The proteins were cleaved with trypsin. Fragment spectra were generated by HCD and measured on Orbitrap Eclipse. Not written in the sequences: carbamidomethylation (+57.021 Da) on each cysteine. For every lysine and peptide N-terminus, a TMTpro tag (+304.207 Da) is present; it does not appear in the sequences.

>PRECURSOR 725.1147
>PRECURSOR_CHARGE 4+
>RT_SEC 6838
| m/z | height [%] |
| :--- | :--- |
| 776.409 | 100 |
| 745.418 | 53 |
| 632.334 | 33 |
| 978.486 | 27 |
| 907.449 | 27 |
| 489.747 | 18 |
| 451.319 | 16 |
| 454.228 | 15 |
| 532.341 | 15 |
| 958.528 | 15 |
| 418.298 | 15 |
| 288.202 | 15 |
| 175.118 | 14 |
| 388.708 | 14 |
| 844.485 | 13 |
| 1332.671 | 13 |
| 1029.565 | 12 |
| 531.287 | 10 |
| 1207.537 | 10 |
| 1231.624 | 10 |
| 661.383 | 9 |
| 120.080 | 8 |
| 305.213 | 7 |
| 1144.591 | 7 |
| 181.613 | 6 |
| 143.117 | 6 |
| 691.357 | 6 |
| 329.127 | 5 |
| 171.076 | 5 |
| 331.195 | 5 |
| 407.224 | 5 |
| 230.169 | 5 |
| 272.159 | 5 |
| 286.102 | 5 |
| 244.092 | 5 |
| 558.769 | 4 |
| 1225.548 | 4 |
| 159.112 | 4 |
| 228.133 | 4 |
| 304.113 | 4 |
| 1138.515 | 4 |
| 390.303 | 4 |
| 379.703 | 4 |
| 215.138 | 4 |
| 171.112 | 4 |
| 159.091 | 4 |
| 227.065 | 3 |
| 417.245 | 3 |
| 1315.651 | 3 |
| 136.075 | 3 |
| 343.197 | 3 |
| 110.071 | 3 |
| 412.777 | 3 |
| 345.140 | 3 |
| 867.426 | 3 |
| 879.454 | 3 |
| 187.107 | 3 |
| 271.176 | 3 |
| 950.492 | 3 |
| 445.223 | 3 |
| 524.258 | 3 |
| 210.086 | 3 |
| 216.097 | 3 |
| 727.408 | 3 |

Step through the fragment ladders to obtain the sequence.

The uncharged mass of the precursor at m/z 725.1147 (4+) is 2896.430 Da.

Series: y; read from: C-terminus; start: water plus a proton (19.018):
y1 175.118: +156.100 = R
y2 288.202: +113.084 = L/I
y3 417.245: +129.043 = E
y4 531.287: +114.042 = N
y5 632.334: +101.047 = T
y6 745.418: +113.084 = L/I
y7 844.485: +99.067 = V
y8 958.528: +114.043 = N
y9 1029.565: +71.037 = A
y10 1144.591: +115.026 = D
y11 1231.624: +87.033 = S
y12 1332.671: +101.047 = T
What remains between the final y ion and the whole peptide (MH+)? 1564.77 = a gap of unknown composition

Starting from a proton (1.007), the b series reads from the N-terminus:
b1 418.298: +417.291 = L/I with the terminal +304.21
b2 532.341: +114.043 = N
b3 661.383: +129.042 = E
b4 776.409: +115.026 = D
b5 907.449: +131.040 = M
b6 978.486: +71.037 = A
b7 1138.515: +160.029 = C(+57.02)
b8 1225.548: +87.033 = S

From b 1225.548, y 1332.671 and the neutral mass: 340.23 = a gap of unknown composition

The steps fix LNEDMACS{340.23}TSDANVLTNELR, where a mass stands for residues that they leave open. I and L are not distinguished.

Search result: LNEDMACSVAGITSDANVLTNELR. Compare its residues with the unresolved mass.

340.23 = VAGI (calculated 340.211)
Its calculated mass is 2896.423 Da, and the precursor gives 2896.430.

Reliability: 0.99
Peaks accounted for:
175.118: y1 +R
288.202: y2 +L
417.245: y3 +E
531.287: y4 +N
632.334: y5 +T
745.418: y6 +L
844.485: y7 +V
958.528: y8 +N
1029.565: y9 +A
1144.591: y10 +D
1231.624: y11 +S
1332.671: y12 +T
418.298: b1 +L
532.341: b2 +N
661.383: b3 +E
776.409: b4 +D
907.449: b5 +M
978.486: b6 +A
1138.515: b7 +C
1225.548: b8 +S
271.176: y2-NH3
727.408: y6-H2O
1315.651: y12-NH3
1207.537: b8-H2O
390.303: a1
879.454: a5
950.492: a6
143.117: internal VA-CO
159.112: internal SV-CO
171.112: internal VA
187.107: internal SV
215.138: internal IT
216.097: internal TN
228.133: internal VAG
244.092: internal NE
272.159: internal GIT
286.102: internal TSD-H2O
304.113: internal TSD
343.197: internal AGIT
345.140: internal TNE
305.213: intact tag